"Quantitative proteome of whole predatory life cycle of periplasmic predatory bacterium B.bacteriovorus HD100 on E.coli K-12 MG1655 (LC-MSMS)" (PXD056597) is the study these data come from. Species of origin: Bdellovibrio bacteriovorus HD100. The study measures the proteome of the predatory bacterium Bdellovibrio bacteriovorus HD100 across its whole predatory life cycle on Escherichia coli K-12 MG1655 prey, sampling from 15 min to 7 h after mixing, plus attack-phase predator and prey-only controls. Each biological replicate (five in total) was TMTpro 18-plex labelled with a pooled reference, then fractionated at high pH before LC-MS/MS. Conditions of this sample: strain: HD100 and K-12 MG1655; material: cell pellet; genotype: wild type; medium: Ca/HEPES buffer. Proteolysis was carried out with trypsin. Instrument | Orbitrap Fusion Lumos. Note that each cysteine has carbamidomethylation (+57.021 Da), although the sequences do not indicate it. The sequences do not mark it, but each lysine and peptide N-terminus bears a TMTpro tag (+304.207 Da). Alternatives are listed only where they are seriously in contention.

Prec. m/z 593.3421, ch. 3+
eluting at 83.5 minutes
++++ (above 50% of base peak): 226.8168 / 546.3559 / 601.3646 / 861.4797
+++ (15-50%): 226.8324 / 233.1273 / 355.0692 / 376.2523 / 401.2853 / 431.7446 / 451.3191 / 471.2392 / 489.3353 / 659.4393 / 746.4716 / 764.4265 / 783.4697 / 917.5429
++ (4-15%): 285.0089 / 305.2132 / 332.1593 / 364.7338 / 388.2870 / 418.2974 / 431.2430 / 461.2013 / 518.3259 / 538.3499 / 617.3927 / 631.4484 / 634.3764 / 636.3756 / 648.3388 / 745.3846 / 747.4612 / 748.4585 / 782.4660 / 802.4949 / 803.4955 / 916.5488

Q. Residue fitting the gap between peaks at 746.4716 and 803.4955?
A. The step is 57.0239; glycine (G) has residue mass 57.0215 and matches it.

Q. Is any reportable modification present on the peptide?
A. No, none.

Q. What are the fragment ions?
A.
| m/z | ion |
|---|---|
| 401.2853 | y(3)+ +LLR |
| 601.3646 | y(5)+ +AE |
| 764.4265 | y(6)+ +Y |
| 861.4797 | y(7)+ +P |
| 431.2430 | y(7)++ |
| 376.2523 | b(1)+ +A |
| 489.3353 | b(2)+ +L |
| 546.3559 | b(3)+ +G |
| 659.4393 | b(4)+ +L |
| 746.4716 | b(5)+ +S |
| 803.4955 | b(6)+ +G |
| 917.5429 | b(7)+ +N |
| 631.4484 | a(4)+ |
| 332.1593 | int PYA |
| 461.2013 | int PYAE |
| 305.2132 | cleaved tag |

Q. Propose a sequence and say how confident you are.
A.
1. ALGLSGNPYAELLR (near certain)

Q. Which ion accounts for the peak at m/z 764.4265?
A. The peak at m/z 764.4265 is the ion y(6)+, which here means the last 6 residues (YAELLR), charge 1+.

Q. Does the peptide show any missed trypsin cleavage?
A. No, none.